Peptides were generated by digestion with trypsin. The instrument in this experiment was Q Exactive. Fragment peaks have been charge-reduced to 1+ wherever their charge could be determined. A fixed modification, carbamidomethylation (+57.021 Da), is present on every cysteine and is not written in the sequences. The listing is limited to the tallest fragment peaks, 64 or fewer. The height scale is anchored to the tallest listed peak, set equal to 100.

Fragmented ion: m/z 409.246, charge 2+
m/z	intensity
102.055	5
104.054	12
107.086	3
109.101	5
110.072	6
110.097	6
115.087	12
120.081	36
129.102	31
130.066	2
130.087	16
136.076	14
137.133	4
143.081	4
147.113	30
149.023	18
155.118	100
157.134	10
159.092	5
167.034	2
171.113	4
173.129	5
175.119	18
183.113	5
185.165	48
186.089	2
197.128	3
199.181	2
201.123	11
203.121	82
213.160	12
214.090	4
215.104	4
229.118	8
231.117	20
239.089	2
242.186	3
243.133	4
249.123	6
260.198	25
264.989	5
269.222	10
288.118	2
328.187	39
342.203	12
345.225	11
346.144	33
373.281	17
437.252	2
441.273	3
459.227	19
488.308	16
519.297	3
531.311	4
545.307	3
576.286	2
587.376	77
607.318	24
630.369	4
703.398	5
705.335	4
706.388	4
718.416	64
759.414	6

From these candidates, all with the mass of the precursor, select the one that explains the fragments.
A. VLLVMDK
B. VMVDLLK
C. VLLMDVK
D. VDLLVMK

B, peptide VMVDLLK. Compare the matched b and y ions: 3 for A, 7 for B, 3 for C and 5 for D.

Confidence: 99%
Matched peaks: M immonium = 104.054, y1-H2O = 129.102, y1-NH3 = 130.087, y1 = 147.113, a2 = 203.121, b2 = 231.117, y2-H2O = 242.186, y2 = 260.198, int(VDL) = 328.187, int(DLL) = 342.203, int(MVD) = 346.144, y3 = 373.281, int(VDLL) = 441.273, int(MVDL) = 459.227, y4 = 488.308, y5 = 587.376, y6 = 718.416